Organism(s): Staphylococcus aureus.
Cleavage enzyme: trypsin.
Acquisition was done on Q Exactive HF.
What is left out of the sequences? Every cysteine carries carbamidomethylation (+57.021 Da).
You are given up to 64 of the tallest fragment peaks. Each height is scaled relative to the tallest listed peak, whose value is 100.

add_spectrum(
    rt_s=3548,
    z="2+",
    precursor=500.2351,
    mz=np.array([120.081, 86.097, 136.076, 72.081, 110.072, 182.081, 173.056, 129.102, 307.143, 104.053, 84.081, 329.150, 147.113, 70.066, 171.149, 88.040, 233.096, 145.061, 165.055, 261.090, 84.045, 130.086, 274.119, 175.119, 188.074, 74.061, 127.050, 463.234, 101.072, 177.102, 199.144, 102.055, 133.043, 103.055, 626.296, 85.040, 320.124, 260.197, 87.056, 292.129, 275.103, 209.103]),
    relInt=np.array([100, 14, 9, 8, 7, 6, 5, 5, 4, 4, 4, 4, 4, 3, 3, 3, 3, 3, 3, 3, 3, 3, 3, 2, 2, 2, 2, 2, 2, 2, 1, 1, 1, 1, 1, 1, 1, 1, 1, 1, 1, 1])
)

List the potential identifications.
{"MEIYGVCK": "almost certain, 99%"}

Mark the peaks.
imm(V) (72.081); imm(E-H2O) (84.045); imm(K-NH3) (84.081); imm(L/I) (86.097); imm(E) (102.055); imm(M) (104.053); y1-H2O (129.102); y1-NH3 (130.086); imm(C(cam)) (133.043); imm(Y) (136.076); y1 (147.113); a2 (233.096); b2 (261.090); y2 (307.143); y4 (463.234); y5 (626.296)

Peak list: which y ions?
y1, y2, y4 and y5.

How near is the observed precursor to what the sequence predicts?
Against the calculated m/z of 500.2355, the error is -0.9 ppm.

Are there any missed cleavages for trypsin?
Missed cleavages: none.

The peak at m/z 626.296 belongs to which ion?
The annotation at m/z 626.296 is y5, which stands for the last 5 residues (YGVCK), charge 1+.